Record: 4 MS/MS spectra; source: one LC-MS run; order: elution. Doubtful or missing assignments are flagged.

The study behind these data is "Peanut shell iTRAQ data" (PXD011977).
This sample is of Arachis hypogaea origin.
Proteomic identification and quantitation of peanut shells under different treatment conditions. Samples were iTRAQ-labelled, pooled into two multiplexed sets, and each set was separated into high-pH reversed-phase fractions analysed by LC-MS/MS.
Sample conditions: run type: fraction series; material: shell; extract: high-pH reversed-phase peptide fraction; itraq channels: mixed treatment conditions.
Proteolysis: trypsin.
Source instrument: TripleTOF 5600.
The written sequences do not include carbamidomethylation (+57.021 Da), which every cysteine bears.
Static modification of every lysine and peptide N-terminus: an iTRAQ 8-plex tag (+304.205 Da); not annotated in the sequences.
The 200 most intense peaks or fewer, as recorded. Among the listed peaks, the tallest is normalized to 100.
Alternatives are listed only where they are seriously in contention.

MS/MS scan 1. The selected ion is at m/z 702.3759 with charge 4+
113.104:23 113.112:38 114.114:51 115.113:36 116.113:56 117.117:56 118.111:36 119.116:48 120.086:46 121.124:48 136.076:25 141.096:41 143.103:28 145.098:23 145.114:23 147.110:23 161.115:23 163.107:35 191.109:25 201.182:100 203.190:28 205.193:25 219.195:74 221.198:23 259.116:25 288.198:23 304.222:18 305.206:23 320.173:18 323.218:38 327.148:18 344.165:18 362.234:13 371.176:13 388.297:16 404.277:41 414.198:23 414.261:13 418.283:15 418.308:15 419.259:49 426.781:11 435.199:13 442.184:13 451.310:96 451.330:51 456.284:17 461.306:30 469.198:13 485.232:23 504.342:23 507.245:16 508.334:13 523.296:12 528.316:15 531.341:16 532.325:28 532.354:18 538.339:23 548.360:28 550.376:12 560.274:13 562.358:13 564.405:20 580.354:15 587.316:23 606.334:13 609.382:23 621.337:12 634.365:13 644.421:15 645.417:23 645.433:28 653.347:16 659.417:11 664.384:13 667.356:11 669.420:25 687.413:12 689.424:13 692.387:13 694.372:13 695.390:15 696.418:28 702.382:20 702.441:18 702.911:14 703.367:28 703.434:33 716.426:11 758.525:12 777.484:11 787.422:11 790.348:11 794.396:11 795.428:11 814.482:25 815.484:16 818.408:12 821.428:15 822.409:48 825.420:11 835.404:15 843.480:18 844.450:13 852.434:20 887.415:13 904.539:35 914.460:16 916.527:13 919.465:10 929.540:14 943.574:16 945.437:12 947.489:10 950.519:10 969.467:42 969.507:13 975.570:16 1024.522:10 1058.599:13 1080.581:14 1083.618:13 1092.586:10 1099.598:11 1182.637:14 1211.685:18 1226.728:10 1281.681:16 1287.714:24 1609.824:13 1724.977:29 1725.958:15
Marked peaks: 113.104 reporter, 113.112 reporter, 114.114 reporter, 115.113 reporter, 116.113 reporter, 117.117 reporter, 118.111 reporter, 119.116 reporter, 362.234 b1, 451.310 y1, 461.306 b2, 550.376 y2, 587.316 y15⁴⁺, 621.337 b3, 822.409 b5, 904.539 y6, 969.467 b6, 1724.977 y10
Ranking:
1. GVCSNFLCDLKPGAEVK - moderate, 80%

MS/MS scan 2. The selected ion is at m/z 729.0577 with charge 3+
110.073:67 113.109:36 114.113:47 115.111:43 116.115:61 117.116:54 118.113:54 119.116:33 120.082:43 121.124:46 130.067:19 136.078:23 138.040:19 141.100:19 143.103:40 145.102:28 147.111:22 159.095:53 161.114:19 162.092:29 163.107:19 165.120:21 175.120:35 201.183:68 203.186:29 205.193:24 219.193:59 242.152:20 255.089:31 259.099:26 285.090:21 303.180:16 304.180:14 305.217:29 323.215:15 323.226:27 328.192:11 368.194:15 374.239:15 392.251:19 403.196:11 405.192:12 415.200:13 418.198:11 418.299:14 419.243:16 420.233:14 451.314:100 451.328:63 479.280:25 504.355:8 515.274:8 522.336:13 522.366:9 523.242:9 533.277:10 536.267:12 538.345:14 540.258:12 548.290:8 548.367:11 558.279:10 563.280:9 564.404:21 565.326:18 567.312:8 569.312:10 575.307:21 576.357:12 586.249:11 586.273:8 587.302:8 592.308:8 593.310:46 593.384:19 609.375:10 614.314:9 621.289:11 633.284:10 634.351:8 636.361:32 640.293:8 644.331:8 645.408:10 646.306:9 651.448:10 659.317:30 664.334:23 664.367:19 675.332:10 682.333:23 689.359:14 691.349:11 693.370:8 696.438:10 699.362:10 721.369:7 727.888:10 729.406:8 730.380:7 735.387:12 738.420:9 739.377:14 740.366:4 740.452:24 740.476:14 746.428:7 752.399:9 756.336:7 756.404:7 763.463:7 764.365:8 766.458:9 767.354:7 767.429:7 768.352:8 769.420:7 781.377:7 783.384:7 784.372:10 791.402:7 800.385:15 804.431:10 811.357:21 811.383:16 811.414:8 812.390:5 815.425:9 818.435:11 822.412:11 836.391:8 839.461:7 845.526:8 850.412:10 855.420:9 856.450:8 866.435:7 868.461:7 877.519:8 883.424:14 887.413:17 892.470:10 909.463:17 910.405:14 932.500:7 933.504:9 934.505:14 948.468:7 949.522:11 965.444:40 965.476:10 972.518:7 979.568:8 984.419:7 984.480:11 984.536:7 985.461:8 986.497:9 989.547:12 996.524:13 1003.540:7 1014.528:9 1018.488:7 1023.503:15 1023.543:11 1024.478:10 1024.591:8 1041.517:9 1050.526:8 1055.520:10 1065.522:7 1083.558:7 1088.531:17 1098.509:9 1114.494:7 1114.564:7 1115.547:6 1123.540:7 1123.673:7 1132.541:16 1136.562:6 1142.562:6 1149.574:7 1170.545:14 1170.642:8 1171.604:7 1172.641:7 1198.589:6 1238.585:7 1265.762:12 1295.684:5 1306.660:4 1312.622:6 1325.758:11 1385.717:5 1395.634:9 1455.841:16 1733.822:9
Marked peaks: -
Ranking: no reliable match

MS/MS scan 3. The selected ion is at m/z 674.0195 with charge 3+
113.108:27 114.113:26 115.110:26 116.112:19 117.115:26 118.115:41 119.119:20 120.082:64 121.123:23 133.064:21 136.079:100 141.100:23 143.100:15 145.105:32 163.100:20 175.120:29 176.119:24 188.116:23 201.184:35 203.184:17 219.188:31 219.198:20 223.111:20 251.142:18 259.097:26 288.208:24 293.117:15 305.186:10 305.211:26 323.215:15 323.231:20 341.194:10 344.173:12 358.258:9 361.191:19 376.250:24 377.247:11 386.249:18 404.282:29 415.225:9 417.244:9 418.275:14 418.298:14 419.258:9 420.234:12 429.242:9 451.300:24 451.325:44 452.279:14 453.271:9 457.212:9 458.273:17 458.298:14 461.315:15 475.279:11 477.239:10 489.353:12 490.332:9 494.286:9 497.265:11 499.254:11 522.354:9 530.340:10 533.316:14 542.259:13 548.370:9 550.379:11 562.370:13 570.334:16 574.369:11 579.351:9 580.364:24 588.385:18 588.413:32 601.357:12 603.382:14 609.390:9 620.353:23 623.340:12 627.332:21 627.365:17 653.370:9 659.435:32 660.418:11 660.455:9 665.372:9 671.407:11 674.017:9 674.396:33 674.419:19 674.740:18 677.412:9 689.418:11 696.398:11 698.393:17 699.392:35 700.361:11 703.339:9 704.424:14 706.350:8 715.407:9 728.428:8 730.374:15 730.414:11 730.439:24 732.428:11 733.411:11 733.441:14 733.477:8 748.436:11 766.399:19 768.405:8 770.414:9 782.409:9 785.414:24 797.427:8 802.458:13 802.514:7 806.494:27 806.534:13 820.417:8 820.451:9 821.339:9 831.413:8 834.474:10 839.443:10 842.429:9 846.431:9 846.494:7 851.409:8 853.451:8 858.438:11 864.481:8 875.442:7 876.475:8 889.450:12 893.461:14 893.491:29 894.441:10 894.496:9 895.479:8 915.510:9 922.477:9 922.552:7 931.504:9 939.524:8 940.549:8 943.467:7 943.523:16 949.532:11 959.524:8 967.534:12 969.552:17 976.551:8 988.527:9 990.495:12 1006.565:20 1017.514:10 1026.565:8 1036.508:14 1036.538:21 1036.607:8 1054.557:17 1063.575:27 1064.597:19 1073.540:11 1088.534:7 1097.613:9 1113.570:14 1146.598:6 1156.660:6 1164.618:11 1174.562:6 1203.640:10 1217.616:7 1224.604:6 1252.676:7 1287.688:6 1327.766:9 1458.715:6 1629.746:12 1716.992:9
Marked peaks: -
Ranking: no confident match

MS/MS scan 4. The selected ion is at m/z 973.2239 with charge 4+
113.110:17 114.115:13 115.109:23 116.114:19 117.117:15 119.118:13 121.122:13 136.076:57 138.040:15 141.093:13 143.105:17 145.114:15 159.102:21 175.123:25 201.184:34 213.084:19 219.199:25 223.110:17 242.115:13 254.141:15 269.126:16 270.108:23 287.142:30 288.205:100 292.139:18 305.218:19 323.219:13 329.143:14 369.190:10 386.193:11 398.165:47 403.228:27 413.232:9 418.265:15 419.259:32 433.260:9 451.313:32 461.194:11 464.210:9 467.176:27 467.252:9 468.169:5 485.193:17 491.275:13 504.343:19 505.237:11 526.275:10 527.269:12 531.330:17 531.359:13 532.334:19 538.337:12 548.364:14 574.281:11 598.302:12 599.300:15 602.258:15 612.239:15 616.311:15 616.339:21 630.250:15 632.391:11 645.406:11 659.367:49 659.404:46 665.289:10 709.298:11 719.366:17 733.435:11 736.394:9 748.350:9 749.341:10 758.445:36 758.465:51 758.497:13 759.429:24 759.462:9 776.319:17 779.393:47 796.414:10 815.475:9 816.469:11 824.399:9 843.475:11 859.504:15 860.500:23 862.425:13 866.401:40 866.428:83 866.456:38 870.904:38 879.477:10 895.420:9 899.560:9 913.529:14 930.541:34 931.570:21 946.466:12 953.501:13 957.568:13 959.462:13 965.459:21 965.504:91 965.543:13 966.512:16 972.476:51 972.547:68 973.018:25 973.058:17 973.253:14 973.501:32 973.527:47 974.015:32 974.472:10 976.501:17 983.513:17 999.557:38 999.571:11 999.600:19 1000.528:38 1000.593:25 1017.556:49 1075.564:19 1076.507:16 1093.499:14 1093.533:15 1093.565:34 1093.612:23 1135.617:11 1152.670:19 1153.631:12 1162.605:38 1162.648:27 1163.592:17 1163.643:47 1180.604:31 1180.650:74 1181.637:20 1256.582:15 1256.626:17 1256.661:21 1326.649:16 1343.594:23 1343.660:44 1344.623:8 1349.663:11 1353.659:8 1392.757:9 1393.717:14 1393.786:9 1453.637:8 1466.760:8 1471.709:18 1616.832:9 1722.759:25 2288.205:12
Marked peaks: -
Ranking: not identified